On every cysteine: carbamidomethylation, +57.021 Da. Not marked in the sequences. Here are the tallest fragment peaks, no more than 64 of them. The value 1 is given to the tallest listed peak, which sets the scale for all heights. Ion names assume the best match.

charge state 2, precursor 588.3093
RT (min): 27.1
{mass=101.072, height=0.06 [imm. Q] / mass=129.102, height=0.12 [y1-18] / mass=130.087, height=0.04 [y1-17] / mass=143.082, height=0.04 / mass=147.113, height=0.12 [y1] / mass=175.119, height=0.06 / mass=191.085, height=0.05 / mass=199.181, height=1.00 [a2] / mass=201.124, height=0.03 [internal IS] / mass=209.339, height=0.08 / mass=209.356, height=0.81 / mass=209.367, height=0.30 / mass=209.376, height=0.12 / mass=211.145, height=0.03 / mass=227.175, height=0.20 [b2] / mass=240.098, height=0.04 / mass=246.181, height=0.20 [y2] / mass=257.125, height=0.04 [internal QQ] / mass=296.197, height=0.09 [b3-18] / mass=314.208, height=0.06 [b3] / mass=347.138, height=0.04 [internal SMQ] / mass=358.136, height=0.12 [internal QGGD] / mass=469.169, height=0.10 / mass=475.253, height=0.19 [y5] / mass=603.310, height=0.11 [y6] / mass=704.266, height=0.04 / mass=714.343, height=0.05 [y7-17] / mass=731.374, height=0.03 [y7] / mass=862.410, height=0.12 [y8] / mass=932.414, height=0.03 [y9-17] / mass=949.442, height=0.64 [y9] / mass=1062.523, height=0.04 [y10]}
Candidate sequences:
#1 IISMQQGGDVK (99%)
Elemental formula: C49H86N14O17S | Theoretical neutral mass: 1174.6016 Da | Precursor error: +2.1 ppm | Intensity explained: 67% | Backbone bonds with an ion: 8 of 10 | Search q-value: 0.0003

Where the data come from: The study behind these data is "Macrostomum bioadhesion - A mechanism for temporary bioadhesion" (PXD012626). Sample species: Macrostomum lignano. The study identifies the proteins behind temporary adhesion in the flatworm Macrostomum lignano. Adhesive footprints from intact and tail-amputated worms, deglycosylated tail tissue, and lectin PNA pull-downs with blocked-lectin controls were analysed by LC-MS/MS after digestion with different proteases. Conditions of this sample: strain: DV1; material: tail tissue; extract: deglycosylated. Protease for the digest: trypsin. Fragment spectra were generated by HCD and measured on Q Exactive.